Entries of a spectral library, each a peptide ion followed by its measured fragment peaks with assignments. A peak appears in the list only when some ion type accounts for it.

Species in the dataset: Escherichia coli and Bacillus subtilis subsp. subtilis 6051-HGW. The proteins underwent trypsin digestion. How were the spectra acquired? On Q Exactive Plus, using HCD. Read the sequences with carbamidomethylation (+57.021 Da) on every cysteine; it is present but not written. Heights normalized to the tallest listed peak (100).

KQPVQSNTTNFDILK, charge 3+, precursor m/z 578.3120
120.080/6.2 = b(2)-H2O++;
129.103/100.0 = y(1)-H2O;
130.087/30.0 = y(1)-NH3;
147.113/31.5 = y(1);
169.134/33.2 = int. PV-CO;
175.107/7.1 = int. TT-CO;
185.092/17.5 = int. TT-H2O;
197.128/17.5 = int. PV;
203.103/7.7 = int. TT;
216.098/9.0 = int. QS;
228.135/7.5 = int. VQ;
239.150/43.4 = b(2)-H2O;
240.134/40.1 = b(2)-NH3;
257.162/30.6 = b(2);
260.197/32.3 = y(2);
262.119/9.9 = int. NF;
291.173/6.3 = b(5)++;
325.188/38.8 = int. QPV;
373.283/22.0 = y(3);
377.147/9.8 = int. NFD;
453.285/27.9 = b(4);
488.310/18.4 = y(4);
490.231/8.2 = int. NFDI;
581.341/9.1 = b(5);
635.382/19.5 = y(5);
690.354/6.7 = y(12)++;
749.419/54.1 = y(6);
782.410/8.8 = b(7);
850.469/52.5 = y(7);
951.523/20.1 = y(8);
1048.527/7.2 = y(9)-NH3;
1152.594/7.4 = y(10)
Match probability: 99%